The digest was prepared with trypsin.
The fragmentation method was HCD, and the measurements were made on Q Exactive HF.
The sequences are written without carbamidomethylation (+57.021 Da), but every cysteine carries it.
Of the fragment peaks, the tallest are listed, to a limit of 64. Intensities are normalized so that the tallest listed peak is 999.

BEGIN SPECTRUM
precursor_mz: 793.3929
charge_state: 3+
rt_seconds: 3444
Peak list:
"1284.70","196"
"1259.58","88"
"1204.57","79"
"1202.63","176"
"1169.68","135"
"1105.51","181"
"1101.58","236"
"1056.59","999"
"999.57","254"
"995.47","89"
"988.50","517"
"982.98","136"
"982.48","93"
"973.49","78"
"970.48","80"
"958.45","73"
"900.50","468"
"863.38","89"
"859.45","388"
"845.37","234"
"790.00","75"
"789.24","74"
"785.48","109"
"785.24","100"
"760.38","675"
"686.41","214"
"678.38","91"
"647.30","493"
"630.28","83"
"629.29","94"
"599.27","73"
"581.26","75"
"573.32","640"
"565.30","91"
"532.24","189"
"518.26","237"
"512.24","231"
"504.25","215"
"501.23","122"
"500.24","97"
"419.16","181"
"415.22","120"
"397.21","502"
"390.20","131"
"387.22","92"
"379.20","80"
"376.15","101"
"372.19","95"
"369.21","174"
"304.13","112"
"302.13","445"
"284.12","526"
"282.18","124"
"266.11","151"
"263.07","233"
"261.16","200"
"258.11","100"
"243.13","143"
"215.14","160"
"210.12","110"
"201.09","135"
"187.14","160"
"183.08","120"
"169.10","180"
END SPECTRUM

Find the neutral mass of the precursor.
The value is 2377.157 Da, the product of (m/z − 1.00728) and 3.

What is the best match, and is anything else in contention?
EATLPAIDDSYTLEVIEQENK
How sure: 99%

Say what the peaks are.
  169.10 PA internal
  183.08 b2-H2O
  187.14 TL-CO internal
  201.09 b2
  215.14 TL internal
  243.13 LE internal
  258.11 EQ internal
  261.16 y2
  282.18 LPA internal
  284.12 b3-H2O
  302.13 b3
  372.19 y3-H2O
  387.22 a4
  390.20 y3
  397.21 b4-H2O
  415.22 b4
  500.24 y4-H2O
  501.23 y4-NH3
  512.24 PAIDD internal
  518.26 y4
  565.30 b6-H2O
  599.27 PAIDDS internal
  629.29 y5-H2O
  647.30 y5
  678.38 b7-H2O
  760.38 y6
  859.45 y7
  970.48 y8-H2O
  982.48 y17^2+
  982.98 y17^2+ iso1
  988.50 y8
  995.47 b10-H2O
  1101.58 y9
  1202.63 y10
  1259.58 b12-H2O

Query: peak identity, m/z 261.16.
m/z: 261.16 | Ion: y2 | Description: the last 2 residues (NK), charge 1+

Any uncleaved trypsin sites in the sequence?
The peptide contains none.

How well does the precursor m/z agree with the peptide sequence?
Expected m/z 793.3918; deviation +1.3 ppm.

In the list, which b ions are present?
b2, b3 and b4.